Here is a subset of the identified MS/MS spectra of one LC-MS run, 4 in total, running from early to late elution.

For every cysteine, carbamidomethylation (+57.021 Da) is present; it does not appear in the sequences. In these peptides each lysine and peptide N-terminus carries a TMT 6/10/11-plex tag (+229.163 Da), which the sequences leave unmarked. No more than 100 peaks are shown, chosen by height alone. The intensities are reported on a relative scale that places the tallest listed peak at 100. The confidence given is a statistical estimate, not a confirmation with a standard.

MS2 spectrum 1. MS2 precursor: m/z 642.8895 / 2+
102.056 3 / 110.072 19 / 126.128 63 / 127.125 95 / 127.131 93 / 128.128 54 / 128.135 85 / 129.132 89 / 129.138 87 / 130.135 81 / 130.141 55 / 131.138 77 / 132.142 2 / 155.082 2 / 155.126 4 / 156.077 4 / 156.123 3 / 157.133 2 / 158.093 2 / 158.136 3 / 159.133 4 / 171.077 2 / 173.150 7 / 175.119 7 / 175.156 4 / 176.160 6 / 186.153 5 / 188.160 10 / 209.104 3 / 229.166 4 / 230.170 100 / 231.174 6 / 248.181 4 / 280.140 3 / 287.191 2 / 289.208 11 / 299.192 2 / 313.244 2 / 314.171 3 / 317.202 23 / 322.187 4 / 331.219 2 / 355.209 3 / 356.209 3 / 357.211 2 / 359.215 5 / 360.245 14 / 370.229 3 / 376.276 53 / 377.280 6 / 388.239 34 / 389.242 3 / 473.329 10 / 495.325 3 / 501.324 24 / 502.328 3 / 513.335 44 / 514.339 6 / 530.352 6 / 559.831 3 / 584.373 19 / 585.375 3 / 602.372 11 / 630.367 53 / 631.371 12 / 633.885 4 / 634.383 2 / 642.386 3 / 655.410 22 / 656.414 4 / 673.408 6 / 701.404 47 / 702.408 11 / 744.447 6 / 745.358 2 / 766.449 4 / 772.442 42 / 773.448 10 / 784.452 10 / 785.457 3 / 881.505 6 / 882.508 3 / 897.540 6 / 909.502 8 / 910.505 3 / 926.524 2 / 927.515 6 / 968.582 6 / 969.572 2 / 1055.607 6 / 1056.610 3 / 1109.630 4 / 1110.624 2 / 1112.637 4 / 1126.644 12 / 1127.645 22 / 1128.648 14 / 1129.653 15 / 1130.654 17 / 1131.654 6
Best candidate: SALEAAHK, 99%
Chemical formula: C51[13C]8H99N13[15N]2O16; Monoisotopic mass: 1283.7603 Da; Share of listed intensity explained: 86%; Neutral mass: 1283.764 Da
Fragment matches: E immonium (102.056), H immonium (110.072), tag reporter (126.128), tag reporter (127.125), tag reporter (127.131), tag reporter (128.128), tag reporter (128.135), tag reporter (129.132), tag reporter (129.138), tag reporter (130.135), tag reporter (130.141), tag reporter (131.138), tag reporter isotope (132.142), internal-AH (209.104), intact tag (230.170), intact tag isotope (231.174), internal-AAH (280.140), a1+ (289.208), internal-ALE (314.171), b1+ (317.202), a2+ (360.245), b2-H2O+ (370.229), y1+ (376.276), y1+ isotope (377.280), b2+ (388.239), b2+ isotope (389.242), a3+ (473.329), y2-H2O+ (495.325), b3+ (501.324), b3+ isotope (502.328), y2+ (513.335), y2+ isotope (514.339), y3+ (584.373), y3+ isotope (585.375), a4+ (602.372), b4+ (630.367), b4+ isotope (631.371), p-H2O++ (633.885), p-H2O++ isotope (634.383), y4+ (655.410), y4+ isotope (656.414), a5+ (673.408), b5+ (701.404), b5+ isotope (702.408), a6+ (744.447), y5-H2O+ (766.449), b6+ (772.442), b6+ isotope (773.448), y5+ (784.452), y5+ isotope (785.457), a7+ (881.505), a7+ isotope (882.508), y6+ (897.540), b7+ (909.502), b7+ isotope (910.505), y7+ (968.582)

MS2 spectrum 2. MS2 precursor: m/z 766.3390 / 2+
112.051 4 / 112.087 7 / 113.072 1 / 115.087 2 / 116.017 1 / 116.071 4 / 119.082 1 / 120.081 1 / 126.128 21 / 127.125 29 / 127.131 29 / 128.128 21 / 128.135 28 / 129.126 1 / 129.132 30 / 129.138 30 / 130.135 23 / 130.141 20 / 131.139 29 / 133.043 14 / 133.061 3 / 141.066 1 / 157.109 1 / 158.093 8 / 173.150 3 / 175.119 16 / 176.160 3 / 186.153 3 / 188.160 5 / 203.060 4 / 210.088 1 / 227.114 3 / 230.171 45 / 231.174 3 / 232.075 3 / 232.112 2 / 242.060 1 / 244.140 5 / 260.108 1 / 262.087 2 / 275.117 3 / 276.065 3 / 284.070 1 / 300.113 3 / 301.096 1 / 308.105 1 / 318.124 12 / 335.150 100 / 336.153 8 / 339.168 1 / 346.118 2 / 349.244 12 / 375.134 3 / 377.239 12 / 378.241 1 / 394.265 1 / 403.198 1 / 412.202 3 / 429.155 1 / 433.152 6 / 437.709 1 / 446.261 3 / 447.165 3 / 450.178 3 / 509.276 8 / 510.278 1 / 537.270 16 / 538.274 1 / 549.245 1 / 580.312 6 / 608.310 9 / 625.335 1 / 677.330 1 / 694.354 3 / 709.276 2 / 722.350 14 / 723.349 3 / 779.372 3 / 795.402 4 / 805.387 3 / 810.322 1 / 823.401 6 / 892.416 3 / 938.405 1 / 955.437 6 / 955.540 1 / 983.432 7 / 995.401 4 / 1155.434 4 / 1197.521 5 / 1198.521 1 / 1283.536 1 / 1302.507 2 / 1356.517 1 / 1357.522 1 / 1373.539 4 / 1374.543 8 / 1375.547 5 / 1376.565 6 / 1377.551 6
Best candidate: FCANTCVDCR, 99%
Chemical formula: C58[13C]4H99N18[15N]O20S3; Monoisotopic mass: 1530.6580 Da; Share of listed intensity explained: 85%; Neutral mass: 1530.663 Da
Fragment matches: R-NH3 immonium (112.087), F immonium (120.081), tag reporter (126.128), tag reporter (127.125), tag reporter (127.131), tag reporter (128.128), tag reporter (128.135), tag reporter (129.126), tag reporter (129.132), tag reporter (129.138), tag reporter (130.135), tag reporter (130.141), tag reporter (131.139), C(cam) immonium (133.043), y1-H2O+ (157.109), y1-NH3+ (158.093), y1+ (175.119), intact tag (230.171), intact tag isotope (231.174), internal-CA (232.075), internal-CV-CO (232.112), internal-CV (260.108), internal-TC (262.087), internal-DC (276.065), y2-NH3+ (318.124), y2+ (335.150), y2+ isotope (336.153), internal-CAN (346.118), a1+ (349.244), internal-CVD (375.134), b1+ (377.239), b1+ isotope (378.241), y3-NH3+ (433.152), internal-CANT (447.165), y3+ (450.178), a2+ (509.276), a2+ isotope (510.278), b2+ (537.270), b2+ isotope (538.274), y4+ (549.245), a3+ (580.312), b3+ (608.310), a4+ (694.354), y5+ (709.276), b4+ (722.350), b4+ isotope (723.349), a5+ (795.402), b5-H2O+ (805.387), y6+ (810.322), b5+ (823.401), a6+ (955.437), b6+ (983.432), y8+ (995.401), y9+ (1155.434), b8+ (1197.521), b8+ isotope (1198.521)

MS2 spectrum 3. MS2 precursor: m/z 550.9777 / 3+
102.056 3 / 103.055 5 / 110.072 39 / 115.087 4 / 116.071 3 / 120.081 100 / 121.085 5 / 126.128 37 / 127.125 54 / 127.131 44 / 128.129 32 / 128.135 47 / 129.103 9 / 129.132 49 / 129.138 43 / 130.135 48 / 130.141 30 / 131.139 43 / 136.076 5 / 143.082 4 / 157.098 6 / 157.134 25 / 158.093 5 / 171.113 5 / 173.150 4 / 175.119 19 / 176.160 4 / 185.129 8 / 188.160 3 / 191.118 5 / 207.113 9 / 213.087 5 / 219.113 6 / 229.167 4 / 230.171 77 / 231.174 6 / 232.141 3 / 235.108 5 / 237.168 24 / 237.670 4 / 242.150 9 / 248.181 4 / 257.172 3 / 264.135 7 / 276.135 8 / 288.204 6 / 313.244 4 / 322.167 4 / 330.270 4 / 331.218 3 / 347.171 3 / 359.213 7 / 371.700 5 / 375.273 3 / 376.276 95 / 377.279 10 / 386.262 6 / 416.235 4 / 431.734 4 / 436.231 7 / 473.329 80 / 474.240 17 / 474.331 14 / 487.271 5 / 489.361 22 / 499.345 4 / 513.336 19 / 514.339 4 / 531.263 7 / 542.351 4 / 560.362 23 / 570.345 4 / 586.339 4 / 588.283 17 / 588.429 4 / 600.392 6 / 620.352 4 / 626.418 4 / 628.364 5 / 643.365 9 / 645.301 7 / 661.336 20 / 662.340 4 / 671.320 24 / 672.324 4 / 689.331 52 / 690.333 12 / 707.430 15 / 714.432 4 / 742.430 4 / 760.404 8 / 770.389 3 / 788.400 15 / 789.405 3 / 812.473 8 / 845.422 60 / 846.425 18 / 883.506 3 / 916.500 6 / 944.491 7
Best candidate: EDGGTVGVFSPK, 99%
Chemical formula: C68[13C]8H121N15[15N]2O23; Monoisotopic mass: 1649.9030 Da; Share of listed intensity explained: 77%; Neutral mass: 1649.911 Da
Fragment matches: E immonium (102.056), F immonium (120.081), F immonium isotope (121.085), tag reporter (126.128), tag reporter (127.125), tag reporter (127.131), tag reporter (128.129), tag reporter (128.135), internal-VG-CO (129.103), tag reporter (129.132), tag reporter (129.138), tag reporter (130.135), tag reporter (130.141), tag reporter (131.139), internal-VG (157.098), internal-FS-CO (207.113), intact tag (230.171), intact tag isotope (231.174), internal-FS (235.108), y2++ (237.168), y2++ isotope (237.670), a1+ (331.218), b1+ (359.213), y1+ (376.276), y1+ isotope (377.279), y2+ (473.329), b2+ (474.240), y2+ isotope (474.331), b3+ (531.263), y3-H2O+ (542.351), y3+ (560.362), b4+ (588.283), a5+ (661.336), a5+ isotope (662.340), b5-H2O+ (671.320), b5-H2O+ isotope (672.324), b5+ (689.331), b5+ isotope (690.333), y4+ (707.430), a6+ (760.404), b6-H2O+ (770.389), b6+ (788.400), b6+ isotope (789.405), b7+ (845.422), b7+ isotope (846.425), a8+ (916.500), b8+ (944.491)

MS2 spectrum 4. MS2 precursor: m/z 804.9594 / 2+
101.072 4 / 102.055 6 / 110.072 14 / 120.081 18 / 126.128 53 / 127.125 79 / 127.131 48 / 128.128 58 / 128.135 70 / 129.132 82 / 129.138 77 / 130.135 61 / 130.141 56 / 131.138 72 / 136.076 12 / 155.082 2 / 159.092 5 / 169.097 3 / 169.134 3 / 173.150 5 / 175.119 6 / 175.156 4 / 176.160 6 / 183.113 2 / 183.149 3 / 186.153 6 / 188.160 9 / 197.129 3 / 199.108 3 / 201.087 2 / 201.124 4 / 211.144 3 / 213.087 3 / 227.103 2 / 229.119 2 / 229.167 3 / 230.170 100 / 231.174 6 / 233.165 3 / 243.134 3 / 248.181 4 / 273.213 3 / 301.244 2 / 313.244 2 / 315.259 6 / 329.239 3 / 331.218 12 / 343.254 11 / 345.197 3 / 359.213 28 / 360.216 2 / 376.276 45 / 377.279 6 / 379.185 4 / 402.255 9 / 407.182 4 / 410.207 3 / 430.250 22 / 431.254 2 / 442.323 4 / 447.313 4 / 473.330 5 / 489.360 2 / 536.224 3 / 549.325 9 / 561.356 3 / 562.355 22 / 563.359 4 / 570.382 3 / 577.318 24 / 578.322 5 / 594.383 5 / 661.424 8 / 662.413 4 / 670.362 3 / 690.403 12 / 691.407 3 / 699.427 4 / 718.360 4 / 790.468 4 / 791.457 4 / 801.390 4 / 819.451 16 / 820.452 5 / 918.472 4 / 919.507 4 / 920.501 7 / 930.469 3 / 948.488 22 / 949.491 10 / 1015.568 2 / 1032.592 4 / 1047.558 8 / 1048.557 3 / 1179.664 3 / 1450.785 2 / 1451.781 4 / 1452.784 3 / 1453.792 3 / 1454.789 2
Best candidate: EAFLEEVWK, 99%
Chemical formula: C71[13C]8H119N13[15N]2O20; Monoisotopic mass: 1607.8965 Da; Share of listed intensity explained: 83%; Neutral mass: 1607.904 Da
Fragment matches: E immonium (102.055), F immonium (120.081), tag reporter (126.128), tag reporter (127.125), tag reporter (127.131), tag reporter (128.128), tag reporter (128.135), tag reporter (129.132), tag reporter (129.138), tag reporter (130.135), tag reporter (130.141), tag reporter (131.138), W immonium (159.092), internal-EV-CO (201.124), internal-EV (229.119), intact tag (230.170), intact tag isotope (231.174), internal-LE (243.134), a1+ (331.218), b1+ (359.213), b1+ isotope (360.216), y1+ (376.276), y1+ isotope (377.279), a2+ (402.255), b2+ (430.250), b2+ isotope (431.254), a3+ (549.325), y2+ (562.355), y2+ isotope (563.359), b3+ (577.318), b3+ isotope (578.322), y3+ (661.424), a4+ (662.413), b4+ (690.403), b4+ isotope (691.407), y4+ (790.468), b5+ (819.451), b5+ isotope (820.452), y5+ (919.507), b6+ (948.488), b6+ isotope (949.491), y6-NH3+ (1015.568), y6+ (1032.592), b7+ (1047.558), b7+ isotope (1048.557), y7+ (1179.664)

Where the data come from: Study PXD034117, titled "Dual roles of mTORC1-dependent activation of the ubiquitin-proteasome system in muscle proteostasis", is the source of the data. The biological source of the sample is Mus musculus. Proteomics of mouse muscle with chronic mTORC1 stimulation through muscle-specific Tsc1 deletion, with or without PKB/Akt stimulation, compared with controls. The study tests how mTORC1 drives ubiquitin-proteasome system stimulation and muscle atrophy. Sample conditions: material: skeletal muscle. The proteins underwent trypsin digestion. The experiment used Q Exactive HF as its mass spectrometer.